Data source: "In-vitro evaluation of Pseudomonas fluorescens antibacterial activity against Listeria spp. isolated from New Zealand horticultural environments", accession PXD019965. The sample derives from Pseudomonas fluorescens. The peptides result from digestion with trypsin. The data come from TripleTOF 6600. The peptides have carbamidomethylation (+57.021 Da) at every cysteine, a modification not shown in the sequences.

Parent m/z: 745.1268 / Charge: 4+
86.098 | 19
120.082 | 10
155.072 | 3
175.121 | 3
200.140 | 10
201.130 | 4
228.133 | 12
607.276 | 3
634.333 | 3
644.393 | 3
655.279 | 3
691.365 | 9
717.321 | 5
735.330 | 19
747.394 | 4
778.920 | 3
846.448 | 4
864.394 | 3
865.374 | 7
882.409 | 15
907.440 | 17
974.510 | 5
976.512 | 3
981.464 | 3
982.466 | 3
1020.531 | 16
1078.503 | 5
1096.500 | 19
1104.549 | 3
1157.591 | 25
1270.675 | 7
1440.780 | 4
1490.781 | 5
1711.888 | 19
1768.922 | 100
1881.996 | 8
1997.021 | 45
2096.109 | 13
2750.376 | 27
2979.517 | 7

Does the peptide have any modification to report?
Negative.

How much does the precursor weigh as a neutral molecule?
First m/z − 1.00728, then × 4: 2976.478 Da.

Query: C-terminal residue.
R = arginine.

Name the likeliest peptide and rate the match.
1) NLTDYGAFVDLGGVDGLLHITDMAWKR, 99%

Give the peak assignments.
imm. L/I (86.098); imm. F (120.082); y1+ (175.121); a2+ (200.140); b2+ (228.133); b5+ (607.276); y5+ (691.365); b7-H2O+ (717.321); b7+ (735.330); b8-H2O+ (864.394); b8-NH3+ (865.374); b8+ (882.409); y7+ (907.440); b9+ (981.464); b9+ iso1 (982.466); y8+ (1020.531); b10-H2O+ (1078.503); b10+ (1096.500); y9+ (1157.591); y10+ (1270.675); y12+ (1440.780); y15+ (1711.888); y16+ (1768.922); y17+ (1881.996); y18+ (1997.021); y19+ (2096.109); y25+ (2750.376)

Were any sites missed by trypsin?
1 missed: after K26.

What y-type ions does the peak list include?
y1, y5, y7, y8, y9, y10, y12, y15, y16, y17, y18, y19 and y25.

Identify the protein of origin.
30S ribosomal protein S1 (rpsA, A0A5E6SFB1), residues 203 to 229 (not unique: other genes encoding it, 10).